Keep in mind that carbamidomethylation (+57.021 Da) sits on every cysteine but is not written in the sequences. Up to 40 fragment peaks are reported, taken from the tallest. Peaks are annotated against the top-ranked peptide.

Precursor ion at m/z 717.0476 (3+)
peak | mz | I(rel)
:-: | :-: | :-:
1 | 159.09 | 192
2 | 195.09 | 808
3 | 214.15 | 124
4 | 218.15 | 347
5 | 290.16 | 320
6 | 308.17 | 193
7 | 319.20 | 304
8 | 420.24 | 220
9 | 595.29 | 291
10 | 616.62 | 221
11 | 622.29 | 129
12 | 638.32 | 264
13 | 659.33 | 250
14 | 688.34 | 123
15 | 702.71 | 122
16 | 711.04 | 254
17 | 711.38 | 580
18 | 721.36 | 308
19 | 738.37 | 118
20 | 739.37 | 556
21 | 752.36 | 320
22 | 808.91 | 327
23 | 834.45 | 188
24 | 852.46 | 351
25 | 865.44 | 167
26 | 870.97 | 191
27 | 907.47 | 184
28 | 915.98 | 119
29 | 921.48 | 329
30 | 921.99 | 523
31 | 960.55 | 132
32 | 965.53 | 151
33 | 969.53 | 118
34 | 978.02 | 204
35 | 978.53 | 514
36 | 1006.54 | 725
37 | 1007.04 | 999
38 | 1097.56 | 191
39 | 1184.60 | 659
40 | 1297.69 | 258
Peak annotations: y(2) 218.15, y(3) 319.20, y(4) 420.24, y(8) 960.55, y(9) 1097.56, y(10) 1184.60, y(11) 1297.69, y(16)++ 870.97, y(17)++ 921.48, y(18)++ 978.02, y(19)++ 1006.54, b(2) 195.09, b(3) 308.17, b(7) 638.32, b(8) 739.37, b(9) 852.46, b(10) 965.53, b(12)++ 595.29, b(13)++ 659.33, b(14)++ 752.36, b(15)++ 808.91, b(16)++ 865.44, b(17)++ 915.98, y(18)-NH3++ 969.53, b(3)-H2O 290.16, b(8)-H2O 721.36, b(9)-H2O 834.45, b(17)-NH3++ 907.47, prec-H2O+++ 711.04, prec-NH3+++ 711.38, immonium W 159.09, y(17)++ iso1 921.99, y(19)++ iso1 1007.04
Rank 1: HGLTTGATLISDQWLLTTAK with a sodium ion in place of a proton (+21.982 Da) (unlocalised), probability 0.90
Source protein: Haptoglobin (Hp, Q61646); Neutral mass: 2148.121 Da

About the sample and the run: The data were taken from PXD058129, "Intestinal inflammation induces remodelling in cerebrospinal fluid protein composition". Sampled organism(s): Mus musculus. Experimental condition: material: cerebrospinal fluid; extract: ENRICH-iST bead enrichment. Proteins were digested with trypsin. Instrument: Q Exactive.